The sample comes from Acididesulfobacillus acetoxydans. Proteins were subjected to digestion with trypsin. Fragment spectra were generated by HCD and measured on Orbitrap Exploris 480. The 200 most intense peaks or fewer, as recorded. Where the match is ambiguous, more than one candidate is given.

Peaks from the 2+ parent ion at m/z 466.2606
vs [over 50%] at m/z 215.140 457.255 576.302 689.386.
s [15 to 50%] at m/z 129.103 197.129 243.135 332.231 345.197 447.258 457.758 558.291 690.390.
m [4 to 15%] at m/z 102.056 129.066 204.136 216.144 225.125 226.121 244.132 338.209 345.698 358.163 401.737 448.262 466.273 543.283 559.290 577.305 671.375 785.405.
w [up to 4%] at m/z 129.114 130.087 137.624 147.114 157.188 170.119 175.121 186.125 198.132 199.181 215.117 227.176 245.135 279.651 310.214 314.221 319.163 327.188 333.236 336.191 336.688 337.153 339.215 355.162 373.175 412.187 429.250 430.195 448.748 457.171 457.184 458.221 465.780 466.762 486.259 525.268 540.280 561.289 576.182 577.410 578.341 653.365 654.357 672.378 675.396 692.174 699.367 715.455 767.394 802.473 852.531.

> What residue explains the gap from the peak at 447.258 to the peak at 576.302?
The gap comes to 129.044. The residue that fits is glutamate (E), residue mass 129.043.

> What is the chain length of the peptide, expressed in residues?
Residues: 8.

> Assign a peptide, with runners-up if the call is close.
{"EILEDKGK": 0.99}

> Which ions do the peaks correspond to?
102.056 is a(1), 129.103 is y(1)-H2O, 130.087 is y(1)-NH3, 147.114 is y(1), 186.125 is y(2)-H2O, 199.181 is IL-CO internal, 204.136 is y(2), 215.140 is a(2), 216.144 is a(2)+i, 225.125 is b(2)-H2O, 227.176 is IL internal, 243.135 is b(2), 244.132 is DK internal, 245.135 is DK internal+i, 279.651 is y(5)-H2O^2, 314.221 is y(3)-H2O, 332.231 is y(3), 333.236 is y(3)+i, 336.191 is y(6)-H2O^2, 338.209 is b(3)-H2O, 339.215 is b(3)-H2O+i, 345.197 is y(6)^2, 345.698 is y(6)^2+i, 355.162 is EDK-H2O internal, 358.163 is LED internal, 373.175 is EDK internal, 401.737 is y(7)^2, 429.250 is y(4)-H2O, 430.195 is EDKG internal, 447.258 is y(4), 448.262 is y(4)+i, 457.255 is prec-H2O^2, 457.758 is prec-H2O^2+i, 486.259 is LEDK internal, 558.291 is y(5)-H2O, 559.290 is y(5)-H2O+i, 576.302 is y(5), 577.305 is y(5)+i, 671.375 is y(6)-H2O, 672.378 is y(6)-H2O+i, 689.386 is y(6), 690.390 is y(6)+i, 767.394 is b(7)-H2O, 785.405 is b(7), 802.473 is y(7)

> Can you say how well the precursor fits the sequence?
From the calculated m/z, 466.2584, an error of +4.8 ppm follows.